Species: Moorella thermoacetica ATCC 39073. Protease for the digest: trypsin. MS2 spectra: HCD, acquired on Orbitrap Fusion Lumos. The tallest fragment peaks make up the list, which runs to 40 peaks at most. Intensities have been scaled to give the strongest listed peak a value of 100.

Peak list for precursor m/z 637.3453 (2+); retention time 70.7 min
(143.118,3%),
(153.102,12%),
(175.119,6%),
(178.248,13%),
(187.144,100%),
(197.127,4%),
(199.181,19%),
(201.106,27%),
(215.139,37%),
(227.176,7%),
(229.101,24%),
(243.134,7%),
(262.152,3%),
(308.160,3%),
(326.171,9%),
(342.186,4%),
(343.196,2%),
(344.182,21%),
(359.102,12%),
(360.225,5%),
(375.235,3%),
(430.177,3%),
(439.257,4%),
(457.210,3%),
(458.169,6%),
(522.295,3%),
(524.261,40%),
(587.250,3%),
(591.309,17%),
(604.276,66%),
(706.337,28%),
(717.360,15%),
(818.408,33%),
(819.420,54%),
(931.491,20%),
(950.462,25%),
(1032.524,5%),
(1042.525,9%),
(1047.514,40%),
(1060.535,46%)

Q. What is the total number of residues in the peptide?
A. Peptide length = 11 residues.

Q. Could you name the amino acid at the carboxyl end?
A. Arginine, i.e. R.

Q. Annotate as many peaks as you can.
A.
- y7, 819.420
- y9++, 524.261
- y9, 1047.514
- y6, 706.337
- y8, 950.462
- a2, 199.181
- y5, 591.309
- b2, 227.176
- y1, 175.119
- int. LPM, 342.186
- int. PMID, 457.210
- y3, 375.235
- y2, 262.152

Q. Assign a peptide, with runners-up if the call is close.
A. ILPMIDSEISR - 0.99

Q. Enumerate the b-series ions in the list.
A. b2.

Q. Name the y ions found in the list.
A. y1, y2, y3, y5, y6, y7, y8 and y9.